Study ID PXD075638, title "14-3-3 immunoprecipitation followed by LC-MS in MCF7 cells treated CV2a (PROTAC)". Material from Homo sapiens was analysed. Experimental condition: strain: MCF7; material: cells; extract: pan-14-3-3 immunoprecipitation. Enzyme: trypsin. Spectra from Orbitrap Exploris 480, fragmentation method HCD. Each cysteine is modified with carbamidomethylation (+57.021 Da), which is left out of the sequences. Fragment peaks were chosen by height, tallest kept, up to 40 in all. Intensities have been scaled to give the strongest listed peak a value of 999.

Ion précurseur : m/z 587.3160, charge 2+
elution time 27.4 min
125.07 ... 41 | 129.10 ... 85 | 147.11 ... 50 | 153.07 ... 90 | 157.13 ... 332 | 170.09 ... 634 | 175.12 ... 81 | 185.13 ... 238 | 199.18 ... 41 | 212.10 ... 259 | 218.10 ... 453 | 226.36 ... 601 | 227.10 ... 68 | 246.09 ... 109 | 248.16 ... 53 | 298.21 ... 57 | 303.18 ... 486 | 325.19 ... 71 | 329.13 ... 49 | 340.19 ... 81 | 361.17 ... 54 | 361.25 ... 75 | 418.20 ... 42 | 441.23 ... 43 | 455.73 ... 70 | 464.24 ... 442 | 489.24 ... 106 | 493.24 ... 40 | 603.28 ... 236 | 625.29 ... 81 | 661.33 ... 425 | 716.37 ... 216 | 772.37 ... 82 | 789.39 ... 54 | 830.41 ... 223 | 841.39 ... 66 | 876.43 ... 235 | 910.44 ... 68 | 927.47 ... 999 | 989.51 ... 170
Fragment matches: 147.11 y1, 493.24 y4, 661.33 y6, 789.39 y7, 876.43 y8, 989.51 y9, 185.13 b2, 298.21 b3, 129.10 y1-H2O, 772.37 y7-NH3, 157.13 a2, 329.13 PAC internal
Best hit: AILSQPACVSK
P(correct): 0.90
Close rivals: none found
Modified residues: only the fixed ones | Formula: C50H88N14O16S | Backbone bonds with an ion: 6 of 10 | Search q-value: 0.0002 | Protein match: Probable E3 ubiquitin-protein ligase HECTD4 (HECTD4, Q9Y4D8) | Location: 1399-1409